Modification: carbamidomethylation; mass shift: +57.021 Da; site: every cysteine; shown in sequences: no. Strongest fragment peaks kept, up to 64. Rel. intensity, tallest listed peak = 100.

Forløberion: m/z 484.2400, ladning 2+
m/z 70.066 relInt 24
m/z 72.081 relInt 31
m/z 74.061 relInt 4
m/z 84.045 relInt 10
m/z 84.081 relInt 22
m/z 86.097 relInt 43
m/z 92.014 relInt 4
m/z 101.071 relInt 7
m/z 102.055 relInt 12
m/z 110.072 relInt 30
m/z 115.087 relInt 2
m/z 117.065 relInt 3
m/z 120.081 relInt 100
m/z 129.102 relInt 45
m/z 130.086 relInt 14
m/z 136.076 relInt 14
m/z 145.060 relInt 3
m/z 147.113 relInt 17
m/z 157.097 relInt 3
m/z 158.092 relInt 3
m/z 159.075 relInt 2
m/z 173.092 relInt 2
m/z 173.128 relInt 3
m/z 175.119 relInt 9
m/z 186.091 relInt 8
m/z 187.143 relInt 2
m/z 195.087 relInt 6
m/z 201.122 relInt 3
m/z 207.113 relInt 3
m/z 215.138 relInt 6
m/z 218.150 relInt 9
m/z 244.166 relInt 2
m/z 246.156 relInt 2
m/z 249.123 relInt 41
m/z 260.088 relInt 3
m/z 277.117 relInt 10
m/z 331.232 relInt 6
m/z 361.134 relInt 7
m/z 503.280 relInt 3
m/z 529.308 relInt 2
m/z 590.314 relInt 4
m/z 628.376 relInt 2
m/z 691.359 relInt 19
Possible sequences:
- FETSGDIAK (0.99)
Modified residues: none
Theoretical neutral mass: 966.4658 Da
Backbone bonds with an ion: 6 of 8
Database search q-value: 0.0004
From protein: DJ-1/PfpI domain-containing protein (PANT1444_LOCUS17454, A0A7S0NBL2)
Protein's organism: Phaeocystis antarctica
Neutral mass: 966.465 Da
Fragment matches:
120.081,imm F
129.102,y1-H2O
86.097,imm L/I
249.123,a2
84.081,imm K-NH3
691.359,y7
147.113,y1
130.086,y1-NH3
102.055,imm E
277.117,b2
84.045,imm E-H2O
218.150,y2
361.134,internal TSGD
331.232,y3
74.061,imm T
590.314,y6
145.060,internal SG
260.088,internal SGD
117.065,internal SG-CO
503.280,y5
201.122,y2-NH3

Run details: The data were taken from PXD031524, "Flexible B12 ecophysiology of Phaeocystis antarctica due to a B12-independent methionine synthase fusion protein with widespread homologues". Organism of origin: Phaeocystis antarctica. The proteins were cleaved with trypsin. These spectra were measured on Q Exactive.